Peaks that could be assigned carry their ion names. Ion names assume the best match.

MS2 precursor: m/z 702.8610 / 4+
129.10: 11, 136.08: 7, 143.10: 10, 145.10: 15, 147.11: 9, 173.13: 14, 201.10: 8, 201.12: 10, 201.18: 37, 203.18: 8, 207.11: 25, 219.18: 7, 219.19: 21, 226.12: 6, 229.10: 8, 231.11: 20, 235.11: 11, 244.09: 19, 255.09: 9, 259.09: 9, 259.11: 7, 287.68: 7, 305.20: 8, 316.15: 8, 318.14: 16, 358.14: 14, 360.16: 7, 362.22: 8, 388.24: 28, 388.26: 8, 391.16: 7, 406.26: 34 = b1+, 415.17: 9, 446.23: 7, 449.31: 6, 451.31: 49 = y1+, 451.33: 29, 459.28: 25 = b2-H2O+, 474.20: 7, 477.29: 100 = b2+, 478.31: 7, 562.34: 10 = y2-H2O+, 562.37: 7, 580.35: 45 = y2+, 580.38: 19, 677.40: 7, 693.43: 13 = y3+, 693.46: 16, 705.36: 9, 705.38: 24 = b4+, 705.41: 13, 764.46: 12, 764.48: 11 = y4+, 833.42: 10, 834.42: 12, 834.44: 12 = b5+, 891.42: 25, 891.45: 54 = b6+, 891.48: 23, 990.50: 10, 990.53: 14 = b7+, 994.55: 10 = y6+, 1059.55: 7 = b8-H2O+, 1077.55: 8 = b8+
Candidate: [+304.2054]-TAPMEGVSFTVDQFTEALEK[+304.2054]
Assignment confidence: 99%
Mods: an iTRAQ 8-plex tag on the N-terminus and an iTRAQ 8-plex tag on K20
Mass error: -12.9 ppm
Share of listed intensity explained: 41%
Order taken from the database: P3-M4, F9-F14, T15-E16

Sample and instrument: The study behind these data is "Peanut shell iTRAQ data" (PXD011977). The origin of the sample is Arachis hypogaea. Sample conditions: run type: fraction series; material: shell; extract: high-pH reversed-phase peptide fraction; itraq channels: mixed treatment conditions. Proteins were digested with trypsin. The data come from TripleTOF 5600.